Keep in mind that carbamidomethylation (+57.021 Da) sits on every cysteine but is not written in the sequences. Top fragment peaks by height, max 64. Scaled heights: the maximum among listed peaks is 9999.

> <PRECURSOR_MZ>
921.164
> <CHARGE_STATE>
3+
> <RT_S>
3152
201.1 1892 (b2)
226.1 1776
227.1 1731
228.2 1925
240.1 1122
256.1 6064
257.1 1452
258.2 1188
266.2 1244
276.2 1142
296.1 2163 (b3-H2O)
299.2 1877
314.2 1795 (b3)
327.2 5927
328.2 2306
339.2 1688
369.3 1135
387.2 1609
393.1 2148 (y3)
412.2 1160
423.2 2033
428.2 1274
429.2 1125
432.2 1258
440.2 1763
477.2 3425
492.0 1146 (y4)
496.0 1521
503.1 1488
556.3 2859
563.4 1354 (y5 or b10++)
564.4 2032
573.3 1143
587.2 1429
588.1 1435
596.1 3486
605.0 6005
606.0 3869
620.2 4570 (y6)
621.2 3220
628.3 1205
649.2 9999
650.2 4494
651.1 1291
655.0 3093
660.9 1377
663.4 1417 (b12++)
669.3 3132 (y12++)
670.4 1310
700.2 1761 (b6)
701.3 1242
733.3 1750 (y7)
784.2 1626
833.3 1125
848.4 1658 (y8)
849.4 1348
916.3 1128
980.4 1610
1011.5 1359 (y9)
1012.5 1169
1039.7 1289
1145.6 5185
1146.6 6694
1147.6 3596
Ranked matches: {"LSLMVRPQLSTVVQPTYDIGAVAM[Oxidation]R": "99%"}
Mods: oxidation on M24 | Formula: C121H205N33O36S2 | Intensity explained: 18% | Species: Bacillus subtilis

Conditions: Species: Bacillus subtilis subsp. subtilis NCIB 3610 = ATCC 6051 = DSM 10. Sample details: strain: NCIB 3610; material: pellicle biofilm cells; time: 32 h. Digestion of the proteins employed trypsin. MS2 fragmentation method: HCD. Fragment tolerance: 0.5 m/z.